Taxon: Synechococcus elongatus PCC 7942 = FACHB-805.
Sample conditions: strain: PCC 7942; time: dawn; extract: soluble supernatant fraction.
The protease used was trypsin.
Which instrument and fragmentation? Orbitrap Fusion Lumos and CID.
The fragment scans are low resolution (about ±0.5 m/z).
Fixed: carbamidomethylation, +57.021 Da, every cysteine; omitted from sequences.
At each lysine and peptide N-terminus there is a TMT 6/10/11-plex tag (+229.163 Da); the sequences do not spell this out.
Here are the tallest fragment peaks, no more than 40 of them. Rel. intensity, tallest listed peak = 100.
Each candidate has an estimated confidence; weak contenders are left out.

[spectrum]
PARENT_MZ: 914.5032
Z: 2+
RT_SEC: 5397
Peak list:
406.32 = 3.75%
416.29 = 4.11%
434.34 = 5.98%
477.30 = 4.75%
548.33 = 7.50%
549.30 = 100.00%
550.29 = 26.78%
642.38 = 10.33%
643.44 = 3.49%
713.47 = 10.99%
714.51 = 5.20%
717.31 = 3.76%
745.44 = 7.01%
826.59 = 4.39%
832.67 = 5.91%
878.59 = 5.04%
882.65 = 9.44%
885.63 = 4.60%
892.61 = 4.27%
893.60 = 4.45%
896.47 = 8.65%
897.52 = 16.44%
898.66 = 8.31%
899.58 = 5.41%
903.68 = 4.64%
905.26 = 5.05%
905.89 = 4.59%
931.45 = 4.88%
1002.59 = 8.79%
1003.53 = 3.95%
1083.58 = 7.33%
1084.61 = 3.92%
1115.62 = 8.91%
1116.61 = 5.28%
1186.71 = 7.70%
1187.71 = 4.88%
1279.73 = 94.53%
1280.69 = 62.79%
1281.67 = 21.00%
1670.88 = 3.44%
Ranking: {"GFDPVWAIAPELQR": "99%"}
Modified residues: only the fixed ones | Calculated monoisotopic mass: 1826.9882 Da | Mass error: +2.0 ppm | Share of listed intensity explained: 80% | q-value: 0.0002 | Observed mass: 1826.992 Da | Order not fixed by the main ion series: G1-F2, P4-V5, P10-R14
Peaks accounted for:
406.32,a2
434.34,b2
549.30,b3
550.29,b3 M+1
642.38,y5
643.44,y5 M+1
713.47,y6
714.51,y6 M+1
717.31,a5
745.44,b5
826.59,y7
897.52,y8
898.66,y8 M+1
931.45,b6
1002.59,b7
1003.53,b7 M+1
1083.58,y9
1084.61,y9 M+1
1115.62,b8
1116.61,b8 M+1
1186.71,b9
1187.71,b9 M+1
1279.73,y11
1280.69,y11 M+1